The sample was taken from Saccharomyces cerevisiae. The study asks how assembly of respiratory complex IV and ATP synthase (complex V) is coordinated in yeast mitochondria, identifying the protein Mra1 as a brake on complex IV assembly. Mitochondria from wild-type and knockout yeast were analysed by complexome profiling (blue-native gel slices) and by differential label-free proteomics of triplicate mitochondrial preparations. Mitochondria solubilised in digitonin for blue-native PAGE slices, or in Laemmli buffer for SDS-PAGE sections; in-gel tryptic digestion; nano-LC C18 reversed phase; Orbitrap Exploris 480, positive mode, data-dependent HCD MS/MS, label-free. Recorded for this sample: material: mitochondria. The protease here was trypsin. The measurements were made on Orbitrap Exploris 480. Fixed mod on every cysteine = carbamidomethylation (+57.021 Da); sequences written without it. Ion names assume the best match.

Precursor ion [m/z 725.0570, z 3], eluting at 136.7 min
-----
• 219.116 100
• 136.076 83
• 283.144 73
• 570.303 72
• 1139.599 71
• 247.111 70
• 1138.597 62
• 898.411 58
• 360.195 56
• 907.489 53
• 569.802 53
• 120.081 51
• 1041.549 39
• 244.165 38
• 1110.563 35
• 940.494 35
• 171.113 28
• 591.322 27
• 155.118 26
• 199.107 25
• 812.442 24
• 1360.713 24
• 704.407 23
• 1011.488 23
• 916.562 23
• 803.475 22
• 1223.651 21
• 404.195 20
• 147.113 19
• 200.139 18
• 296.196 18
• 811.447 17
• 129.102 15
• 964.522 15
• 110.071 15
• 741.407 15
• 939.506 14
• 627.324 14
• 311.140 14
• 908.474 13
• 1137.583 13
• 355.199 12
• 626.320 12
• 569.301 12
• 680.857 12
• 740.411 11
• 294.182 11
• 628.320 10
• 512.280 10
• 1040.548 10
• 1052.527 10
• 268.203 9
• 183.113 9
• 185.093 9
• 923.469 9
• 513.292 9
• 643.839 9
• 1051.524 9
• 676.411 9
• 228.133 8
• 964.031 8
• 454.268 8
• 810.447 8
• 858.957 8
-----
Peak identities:
  147.113 y(1)
  244.165 y(2)
  404.195 y(3)
  898.411 y(7)
  1011.488 y(8)
  1110.563 y(9)
  1223.651 y(10)
  1360.713 y(11)
  680.857 y(11)^2
  858.957 y(15)^2
  907.489 y(16)^2
  964.031 y(17)^2
  247.111 b(2)
  360.195 b(3)
  129.102 y(1)-18
  183.113 b(2)-64
  296.196 b(3)-64
  219.116 a(2)
  171.113 internal IG
  185.093 internal PS
  283.144 internal FY-28
  311.140 internal FY
  355.199 internal PSIG
  454.268 internal PSIGV
  591.322 internal PSIGVH
  110.071 H immonium
  120.081 F immonium
  136.076 Y immonium
Match: M[Oxidation]VIPSIGVHIVLPSFYCPK
Conf.: confident, 99%
Monoisotopic mass: 2172.1475 Da
Backbone bonds with an ion: 11 of 18
From protein: Glycerol-3-phosphate dehydrogenase, mitochondrial (GUT2, P32191)
Location: 326-344
Taxon: Saccharomyces cerevisiae
Order taken from the database: M1-V2, S5-V8, P13-Y16